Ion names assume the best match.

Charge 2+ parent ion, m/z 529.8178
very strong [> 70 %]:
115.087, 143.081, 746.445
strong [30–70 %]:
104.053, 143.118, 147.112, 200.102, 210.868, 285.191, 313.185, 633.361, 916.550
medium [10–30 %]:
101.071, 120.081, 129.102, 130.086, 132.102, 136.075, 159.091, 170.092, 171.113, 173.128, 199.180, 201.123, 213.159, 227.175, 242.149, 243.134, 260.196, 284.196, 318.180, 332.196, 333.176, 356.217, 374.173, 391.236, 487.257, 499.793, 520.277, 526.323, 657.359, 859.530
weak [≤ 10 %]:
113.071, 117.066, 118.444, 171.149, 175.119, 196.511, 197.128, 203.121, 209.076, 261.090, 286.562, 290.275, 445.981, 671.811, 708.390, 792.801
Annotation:
y1: 147.112
y2: 260.196
y3: 391.236
y4: 520.277
y5: 633.361
y6: 746.445
y7: 859.530
y8: 916.550
b2: 143.081
b3: 200.102
b4: 313.185
y1-H2O: 129.102
y1-NH3: 130.086
a2: 115.087
a4: 285.191
internal-GI-CO: 143.118
internal-GI: 171.113
internal-II-CO: 199.180
internal-II: 227.175
internal-AGI: 242.149
internal-LE: 243.134
internal-EM: 261.090
internal-GII: 284.196
internal-ILE: 356.217
internal-LEM: 374.173
internal-ILEM: 487.257
M immonium: 104.053
Top hit: AAGIILEMIK
Estimated probability: 99%
Molecular formula: C48H87N11O13S
Calculated mass: 1057.6206 Da
Error: +0.5 ppm
Matched intensity: 73%
Bond coverage: 8 of 9
Measured neutral mass: 1057.621 Da
Order not fixed by the main ion series: none

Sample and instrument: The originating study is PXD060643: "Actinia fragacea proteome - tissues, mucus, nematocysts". Organism: Actinia fragacea. Recorded for this sample: material: nematocysts; extract: SDT buffer protein extract, trypsin digest. Proteolysis: trypsin. These spectra were measured on Q Exactive HF.